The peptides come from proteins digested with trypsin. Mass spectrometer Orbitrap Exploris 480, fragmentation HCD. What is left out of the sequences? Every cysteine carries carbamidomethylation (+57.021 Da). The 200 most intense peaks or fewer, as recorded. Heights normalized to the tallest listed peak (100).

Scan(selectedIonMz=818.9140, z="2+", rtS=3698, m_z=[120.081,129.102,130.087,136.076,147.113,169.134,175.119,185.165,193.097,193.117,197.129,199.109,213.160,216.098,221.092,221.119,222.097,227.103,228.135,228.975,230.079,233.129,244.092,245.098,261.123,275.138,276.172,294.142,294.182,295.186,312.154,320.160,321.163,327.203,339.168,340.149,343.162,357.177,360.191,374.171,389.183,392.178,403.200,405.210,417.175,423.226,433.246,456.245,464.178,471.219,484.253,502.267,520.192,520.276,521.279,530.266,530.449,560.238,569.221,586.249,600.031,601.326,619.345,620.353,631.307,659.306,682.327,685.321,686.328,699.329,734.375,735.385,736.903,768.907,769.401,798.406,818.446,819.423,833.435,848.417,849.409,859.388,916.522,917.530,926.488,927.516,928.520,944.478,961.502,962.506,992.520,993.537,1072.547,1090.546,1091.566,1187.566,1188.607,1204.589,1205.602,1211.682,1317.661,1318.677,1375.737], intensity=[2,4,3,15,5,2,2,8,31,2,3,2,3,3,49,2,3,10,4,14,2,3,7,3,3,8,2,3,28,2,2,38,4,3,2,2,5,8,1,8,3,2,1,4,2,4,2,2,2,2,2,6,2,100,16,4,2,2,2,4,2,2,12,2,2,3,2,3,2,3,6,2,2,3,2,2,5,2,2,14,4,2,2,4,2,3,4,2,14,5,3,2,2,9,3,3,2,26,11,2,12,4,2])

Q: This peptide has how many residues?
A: 14 residues.

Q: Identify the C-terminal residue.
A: Residue: lysine (K).

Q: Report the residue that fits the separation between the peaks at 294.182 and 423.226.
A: A difference of 129.044 is observed; it matches glutamate (E), residue mass 129.043.

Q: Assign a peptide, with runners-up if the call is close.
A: GYVINELNDVPEFK
Estimated confidence: 0.99

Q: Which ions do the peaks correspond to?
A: imm. F at 120.081, y1-H2O at 129.102, y1-NH3 at 130.087, imm. Y at 136.076, y1 at 147.113, int. VP-CO at 169.134, int. VI-CO at 185.165, a2 at 193.097, int. VP at 197.129, int. PE-CO at 199.109, int. VI at 213.160, int. NE-CO at 216.098, b2 at 221.092, b2 13C at 222.097, int. PE at 227.103, int. IN at 228.135, int. ND at 230.079, int. NE at 244.092, y2-H2O at 276.172, y2 at 294.182, y2 13C at 295.186, int. DVP at 312.154, b3 at 320.160, b3 13C at 321.163, int. VIN at 327.203, int. INE-H2O at 339.168, int. LND at 343.162, int. INE at 357.177, int. PEF at 374.171, y3 at 423.226, b4 at 433.246, int. VINE at 456.245, int. NELN at 471.219, y4-H2O at 502.267, y4 at 520.276, y4 13C at 521.279, b5-NH3 at 530.266, y5 at 619.345, y5 13C at 620.353, b6-NH3 at 659.306, y6 at 734.375, y6 13C at 735.385, y7 at 848.417, y8-NH3 at 944.478, y8 at 961.502, y8 13C at 962.506, y9 at 1090.546, y10-NH3 at 1187.566, y10 at 1204.589, y10 13C at 1205.602, y11 at 1317.661

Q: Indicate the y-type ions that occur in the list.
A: y1, y2, y3, y4, y5, y6, y7, y8, y9, y10 and y11.

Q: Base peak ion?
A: The ion y4 gives the peak at m/z 520.276; it corresponds to the last 4 residues (PEFK), charge 1+.

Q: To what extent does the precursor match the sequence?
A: We calculate m/z 818.9145, so the error is -0.6 ppm.